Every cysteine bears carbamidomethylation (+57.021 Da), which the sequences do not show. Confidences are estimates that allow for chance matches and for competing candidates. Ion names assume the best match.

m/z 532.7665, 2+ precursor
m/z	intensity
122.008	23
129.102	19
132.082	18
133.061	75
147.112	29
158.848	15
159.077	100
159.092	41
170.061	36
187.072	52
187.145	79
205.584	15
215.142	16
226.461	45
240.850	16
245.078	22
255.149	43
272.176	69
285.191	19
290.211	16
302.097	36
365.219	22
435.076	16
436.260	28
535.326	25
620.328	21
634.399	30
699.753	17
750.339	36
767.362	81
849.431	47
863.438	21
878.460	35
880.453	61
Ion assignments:
y1-H2O: 129.102
y1: 147.112
a2: 159.077
b2: 187.072
b3: 302.097
y3: 365.219
y4: 436.260
y5: 535.326
y6: 634.399
y8: 878.460
Shortlist:
1) DADEVVAFAK: 0.99
Modified residues: none
Molecular formula: C47H73N11O17
Monoisotopic mass: 1063.5186 Da
Precursor error: -0.1 ppm
Explained intensity: 31%
Bond coverage: 7 of 9
Precursor neutral mass: 1063.518 Da

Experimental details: Sample conditions: organism: Mycobacterium smegmatis; material: cell lysate immunoprecipitate; treatment: anti-FLAG pull-down; time: 12 h growth. Digest: trypsin. For these measurements the instrument was orbitrap and fragmentation was done by HCD.